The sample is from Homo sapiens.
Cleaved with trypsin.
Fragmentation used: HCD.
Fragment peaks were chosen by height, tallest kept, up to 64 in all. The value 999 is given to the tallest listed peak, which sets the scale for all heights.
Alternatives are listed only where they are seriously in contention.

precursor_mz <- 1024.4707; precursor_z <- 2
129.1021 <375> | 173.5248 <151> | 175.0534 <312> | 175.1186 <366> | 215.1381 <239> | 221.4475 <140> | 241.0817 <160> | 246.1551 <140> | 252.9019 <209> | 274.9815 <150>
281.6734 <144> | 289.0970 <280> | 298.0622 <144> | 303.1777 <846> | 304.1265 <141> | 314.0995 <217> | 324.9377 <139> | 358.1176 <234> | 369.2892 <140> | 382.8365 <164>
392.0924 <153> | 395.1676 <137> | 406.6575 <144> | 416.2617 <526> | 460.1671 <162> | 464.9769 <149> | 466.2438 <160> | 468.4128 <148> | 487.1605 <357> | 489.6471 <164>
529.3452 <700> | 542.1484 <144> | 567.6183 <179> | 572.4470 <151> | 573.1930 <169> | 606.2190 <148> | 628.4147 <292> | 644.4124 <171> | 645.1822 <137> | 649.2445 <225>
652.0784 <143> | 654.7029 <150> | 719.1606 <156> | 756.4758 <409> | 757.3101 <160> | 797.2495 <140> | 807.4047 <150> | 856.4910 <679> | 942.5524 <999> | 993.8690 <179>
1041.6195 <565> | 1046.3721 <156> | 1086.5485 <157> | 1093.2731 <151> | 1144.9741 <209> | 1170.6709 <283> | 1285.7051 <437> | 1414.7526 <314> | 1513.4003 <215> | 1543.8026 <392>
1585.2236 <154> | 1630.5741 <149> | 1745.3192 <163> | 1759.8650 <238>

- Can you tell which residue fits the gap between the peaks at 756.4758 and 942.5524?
  The spacing of 186.0766 matches tryptophan (W), whose residue mass is 186.0793.

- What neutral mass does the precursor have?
  Using (m/z − 1.00728) × 2, the mass is 2046.927 Da.

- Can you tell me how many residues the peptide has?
  17 residues long.

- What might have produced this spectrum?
  [Carbamyl]-MNSEEEDEVWQVIIGAR (0.99)

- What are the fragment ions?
  175.05 -> b1+ | 175.12 -> y1+ | 246.16 -> y2+ | 289.10 -> b2+ | 303.18 -> y3+ | 358.12 -> b3-H2O+ | 416.26 -> y4+ | 460.17 -> internal-NSEE | 487.16 -> b4-H2O+ | 529.35 -> y5+ | 628.41 -> y6+ | 756.48 -> y7+ | 942.55 -> y8+ | 1041.62 -> y9+ | 1170.67 -> y10+ | 1285.71 -> y11+ | 1414.75 -> y12+ | 1759.87 -> y15+

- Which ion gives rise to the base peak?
  mz=942.5524; ion=y8+; description=the last 8 residues (WQVIIGAR), charge 1+